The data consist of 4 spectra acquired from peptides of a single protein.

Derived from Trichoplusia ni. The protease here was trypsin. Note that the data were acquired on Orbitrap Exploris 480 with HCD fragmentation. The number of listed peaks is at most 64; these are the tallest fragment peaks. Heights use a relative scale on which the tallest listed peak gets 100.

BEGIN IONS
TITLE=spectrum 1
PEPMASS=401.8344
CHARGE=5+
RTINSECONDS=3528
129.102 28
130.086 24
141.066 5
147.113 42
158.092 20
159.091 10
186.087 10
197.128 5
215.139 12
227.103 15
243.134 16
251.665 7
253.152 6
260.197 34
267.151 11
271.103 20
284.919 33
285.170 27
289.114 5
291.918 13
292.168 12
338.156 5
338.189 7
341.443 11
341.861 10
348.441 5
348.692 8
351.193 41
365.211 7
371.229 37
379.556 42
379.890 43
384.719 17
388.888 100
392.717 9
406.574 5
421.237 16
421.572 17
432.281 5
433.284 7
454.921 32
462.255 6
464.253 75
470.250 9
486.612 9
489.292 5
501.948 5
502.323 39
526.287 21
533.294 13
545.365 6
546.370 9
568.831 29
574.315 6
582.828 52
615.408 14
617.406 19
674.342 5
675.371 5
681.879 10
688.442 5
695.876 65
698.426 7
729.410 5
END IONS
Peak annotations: b10+++ at 388.888 | b12+++ at 464.253 | b12++ at 695.876 | b10++ at 582.828 | y1 at 147.113 | b9+++ at 351.193 | y4 at 502.323 | y3-H2O at 371.229 | y2 at 260.197 | y1-H2O at 129.102 | y1-NH3 at 130.086 | b9++ at 526.287 | b11+++ 13C at 421.572 | internal EL at 243.134 | b11+++ at 421.237 | internal PE at 227.103 | y5 at 615.408 | b5 at 533.294 | internal EL-CO at 215.139 | b5++ at 267.151 | y4++ at 251.665 | b4 at 462.255 | b10-NH3++ at 574.315 | b13+++ at 501.948 | internal PHRQLP at 729.410
Possible sequences: {"HRAPAPHRQLPELLELK": 0.99}

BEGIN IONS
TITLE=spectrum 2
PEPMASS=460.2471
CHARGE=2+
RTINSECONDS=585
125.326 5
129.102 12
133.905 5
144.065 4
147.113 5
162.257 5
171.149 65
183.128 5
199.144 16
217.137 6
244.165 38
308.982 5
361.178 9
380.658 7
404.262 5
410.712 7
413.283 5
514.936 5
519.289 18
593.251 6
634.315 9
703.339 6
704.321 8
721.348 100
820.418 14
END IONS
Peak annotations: y6 at 721.348 | a2 at 171.149 | y4 at 519.289 | b2 at 199.144 | y7 at 820.418 | y1-H2O at 129.102 | y5 at 634.315 | y6++ at 361.178 | y6-NH3 at 704.321 | y7++ at 410.712 | y6-H2O at 703.339 | y3 at 404.262 | y1 at 147.113
Possible sequences: {"VVSDDRTK": 0.99}

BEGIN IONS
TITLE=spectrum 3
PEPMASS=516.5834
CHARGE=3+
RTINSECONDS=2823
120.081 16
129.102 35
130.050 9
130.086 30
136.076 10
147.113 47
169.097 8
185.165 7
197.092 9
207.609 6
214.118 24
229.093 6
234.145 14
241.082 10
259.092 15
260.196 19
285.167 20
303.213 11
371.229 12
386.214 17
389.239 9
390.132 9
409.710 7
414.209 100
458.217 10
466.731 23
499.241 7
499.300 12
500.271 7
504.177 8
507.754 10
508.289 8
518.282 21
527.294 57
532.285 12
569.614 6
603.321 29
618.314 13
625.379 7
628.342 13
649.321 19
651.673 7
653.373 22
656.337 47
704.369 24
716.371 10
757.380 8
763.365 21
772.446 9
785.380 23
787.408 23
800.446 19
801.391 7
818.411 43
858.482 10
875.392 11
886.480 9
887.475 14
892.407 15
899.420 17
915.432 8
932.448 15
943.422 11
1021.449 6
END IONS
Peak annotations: b3 at 414.209 | b4 at 527.294 | y1 at 147.113 | b5 at 656.337 | y1-H2O at 129.102 | y1-NH3 at 130.086 | b6 at 785.380 | y4 at 518.282 | y6 at 763.365 | b2 at 285.167 | y5 at 649.321 | y2 at 260.196 | a3 at 386.214 | b7 at 899.420 | internal EE at 259.092 | y7 at 892.407 | a5 at 628.342 | y3-H2O at 371.229 | a4 at 499.300 | internal EE-H2O at 241.082 | y3 at 389.239 | internal MEE at 390.132 | a6 at 757.380 | internal EENM at 504.177 | y4-H2O at 500.271 | y8 at 1021.449 | b3++ at 207.609
Possible sequences: {"RQELEENMEEIK": 0.99}

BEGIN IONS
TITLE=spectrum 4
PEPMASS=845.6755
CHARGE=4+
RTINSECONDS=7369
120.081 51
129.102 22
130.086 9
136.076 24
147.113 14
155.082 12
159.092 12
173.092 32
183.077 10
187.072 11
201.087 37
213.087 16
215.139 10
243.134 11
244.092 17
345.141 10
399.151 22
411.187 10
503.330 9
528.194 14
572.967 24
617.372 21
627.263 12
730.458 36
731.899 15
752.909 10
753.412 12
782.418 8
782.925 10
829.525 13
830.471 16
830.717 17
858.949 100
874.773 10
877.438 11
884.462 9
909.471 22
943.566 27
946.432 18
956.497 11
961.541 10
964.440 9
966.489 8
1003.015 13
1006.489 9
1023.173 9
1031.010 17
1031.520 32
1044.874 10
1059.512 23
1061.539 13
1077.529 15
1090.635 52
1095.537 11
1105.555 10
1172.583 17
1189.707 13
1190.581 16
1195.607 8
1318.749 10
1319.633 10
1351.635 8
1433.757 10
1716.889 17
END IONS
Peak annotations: y15++ at 858.949 | y9 at 1090.635 | imm F at 120.081 | b2 at 201.087 | y6 at 730.458 | y19++ 13C at 1031.520 | a2 at 173.092 | y8 at 943.566 | imm Y at 136.076 | y15+++ at 572.967 | b9-H2O at 1059.512 | y16++ at 909.471 | y1-H2O at 129.102 | internal PDAD at 399.151 | y5 at 617.372 | b8-H2O at 946.432 | y19++ at 1031.010 | y15 at 1716.889 | b10-H2O at 1172.583 | internal EGG at 244.092 | internal PD at 213.087 | b9 at 1077.529 | y1 at 147.113 | internal PDADE at 528.194 | y7 at 829.525 | y10 at 1189.707 | internal PDADEV at 627.263 | y13++ 13C at 753.412 | internal EG at 187.072 | y20++ at 1095.537 | internal LE at 243.134 | y11 at 1318.749 | y13++ at 752.909 | internal LE-CO at 215.139 | b2-H2O at 183.077 | b4-H2O at 411.187 | internal GGET at 345.141 | b8 at 964.440 | y1-NH3 at 130.086 | y4 at 503.330
Possible sequences: {"EAIDEYRSLLEGGETPDADEVFNVINSLRK": 0.99}

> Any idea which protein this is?
Cohesin subunit SA-1 isoform X1 (LOC113498292, A0A7E5W0K6).

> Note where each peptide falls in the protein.
RQELEENMEEIK (336-347), VVSDDRTK (624-631), EAIDEYRSLLEGGETPDADEVFNVINSLRK (736-765), HRAPAPHRQLPELLELK (1003-1019).

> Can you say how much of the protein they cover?
Coverage: 67 of 1179 residues, 6%.